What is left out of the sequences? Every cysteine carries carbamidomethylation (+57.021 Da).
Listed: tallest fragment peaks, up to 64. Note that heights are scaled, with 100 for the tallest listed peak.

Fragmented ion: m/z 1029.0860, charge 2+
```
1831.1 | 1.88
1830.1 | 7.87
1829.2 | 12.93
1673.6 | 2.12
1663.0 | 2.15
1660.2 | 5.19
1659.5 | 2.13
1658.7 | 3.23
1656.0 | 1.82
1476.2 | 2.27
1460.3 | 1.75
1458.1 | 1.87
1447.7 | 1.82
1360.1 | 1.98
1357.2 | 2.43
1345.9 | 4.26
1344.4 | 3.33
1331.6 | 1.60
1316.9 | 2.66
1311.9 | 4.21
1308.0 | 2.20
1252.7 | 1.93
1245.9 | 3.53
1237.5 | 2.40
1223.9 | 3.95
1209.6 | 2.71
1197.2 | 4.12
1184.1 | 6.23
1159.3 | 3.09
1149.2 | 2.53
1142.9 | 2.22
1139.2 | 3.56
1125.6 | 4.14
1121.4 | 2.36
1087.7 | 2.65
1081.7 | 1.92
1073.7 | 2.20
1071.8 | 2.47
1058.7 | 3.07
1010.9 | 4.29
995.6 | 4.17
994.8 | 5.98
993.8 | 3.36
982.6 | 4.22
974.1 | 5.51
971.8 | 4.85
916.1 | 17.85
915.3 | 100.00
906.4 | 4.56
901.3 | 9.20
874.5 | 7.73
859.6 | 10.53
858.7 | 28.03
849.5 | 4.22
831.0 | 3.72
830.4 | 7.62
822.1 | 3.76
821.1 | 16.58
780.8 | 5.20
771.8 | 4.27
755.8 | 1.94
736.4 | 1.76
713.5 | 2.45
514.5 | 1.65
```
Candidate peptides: {"(carb)-IAYSLLGLKDQVNTVGIPI": "30%"}
Fragment ions: y7 at 713.5, b8 at 874.5, b11 at 1245.9, b16^2+ at 858.7, b17 at 1829.2, b17^2+ at 915.3, b15-18^2+ at 821.1, a12 at 1316.9

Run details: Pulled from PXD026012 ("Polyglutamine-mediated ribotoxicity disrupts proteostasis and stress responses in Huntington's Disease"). Species in the dataset: Homo sapiens and Mus musculus. Sample conditions: method: CID, ion trap MS/MS peak list (MaxQuant). The protease here was trypsin. Expect fragment mass errors of up to 0.5 m/z.